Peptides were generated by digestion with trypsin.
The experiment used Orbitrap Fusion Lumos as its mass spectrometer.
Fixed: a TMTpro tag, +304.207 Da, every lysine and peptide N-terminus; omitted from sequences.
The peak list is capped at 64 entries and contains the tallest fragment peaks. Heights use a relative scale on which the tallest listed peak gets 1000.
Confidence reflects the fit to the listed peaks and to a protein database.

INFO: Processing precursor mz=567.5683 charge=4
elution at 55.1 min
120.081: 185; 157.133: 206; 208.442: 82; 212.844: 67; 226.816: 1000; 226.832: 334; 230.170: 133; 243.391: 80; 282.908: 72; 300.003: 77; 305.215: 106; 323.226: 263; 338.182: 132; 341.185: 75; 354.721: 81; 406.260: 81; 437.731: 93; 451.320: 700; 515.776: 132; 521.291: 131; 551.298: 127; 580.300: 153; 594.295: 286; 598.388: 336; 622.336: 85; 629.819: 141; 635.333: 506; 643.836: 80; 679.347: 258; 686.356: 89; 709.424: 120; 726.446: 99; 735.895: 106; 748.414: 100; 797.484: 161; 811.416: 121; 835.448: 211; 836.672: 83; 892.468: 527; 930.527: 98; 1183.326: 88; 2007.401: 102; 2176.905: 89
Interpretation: LAGETLSEHEVAQFK (probable)
Precursor error: -0.6 ppm | Bonds covered: 5 of 14 | Precursor neutral mass: 2266.244 Da
Matched peaks: 120.081 is immonium F, 305.215 is tag ion, 451.320 is y1, 598.388 is y2, 686.356 is b10^2, 709.424 is y3-NH3, 726.446 is y3, 735.895 is b11^2, 797.484 is y4